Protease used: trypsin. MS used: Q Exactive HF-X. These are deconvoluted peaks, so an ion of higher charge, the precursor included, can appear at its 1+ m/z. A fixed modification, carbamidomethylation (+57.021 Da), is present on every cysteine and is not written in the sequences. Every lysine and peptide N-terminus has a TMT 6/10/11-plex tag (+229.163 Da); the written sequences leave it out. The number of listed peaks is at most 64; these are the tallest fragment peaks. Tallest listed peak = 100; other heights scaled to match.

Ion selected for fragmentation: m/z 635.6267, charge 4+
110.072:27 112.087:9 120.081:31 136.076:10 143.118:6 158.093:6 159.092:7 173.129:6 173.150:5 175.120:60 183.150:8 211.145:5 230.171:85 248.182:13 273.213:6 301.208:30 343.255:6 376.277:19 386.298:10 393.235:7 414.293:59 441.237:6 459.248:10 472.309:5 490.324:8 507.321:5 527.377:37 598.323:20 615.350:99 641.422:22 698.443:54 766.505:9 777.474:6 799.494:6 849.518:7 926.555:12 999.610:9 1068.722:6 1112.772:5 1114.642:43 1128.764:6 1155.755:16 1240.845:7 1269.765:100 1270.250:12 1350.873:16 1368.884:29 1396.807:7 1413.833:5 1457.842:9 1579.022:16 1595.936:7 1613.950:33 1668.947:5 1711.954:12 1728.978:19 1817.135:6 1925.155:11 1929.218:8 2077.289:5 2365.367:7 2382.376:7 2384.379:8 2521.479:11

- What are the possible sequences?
  AILNGIDSINKVLDHFRR - very strong

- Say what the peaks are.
  175.120 y1 +R
615.350 y4 +HFR
1413.833 y9
1613.950 y11 +SI
1728.978 y12 +D
301.208 b1 +A
414.293 b2 +I
527.377 b3 +L
641.422 b4 +N
698.443 b5 +G
926.555 b7 +ID
799.494 b11²⁺
1925.155 b14 +VLD
2365.367 b17 +HFR
158.093 y1-NH3
598.323 y4-NH3
1396.807 y9-NH3
1595.936 y11-H2O
1711.954 y12-NH3
273.213 a1
386.298 a2
1270.250 precursor²⁺
441.237 internal HFR
472.309 internal NK
110.072 imm(H)
112.087 imm(R-NH3)
120.081 imm(F)
230.171 intact tag

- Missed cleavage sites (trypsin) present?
  Number missed: 2, directly after K11 and R17.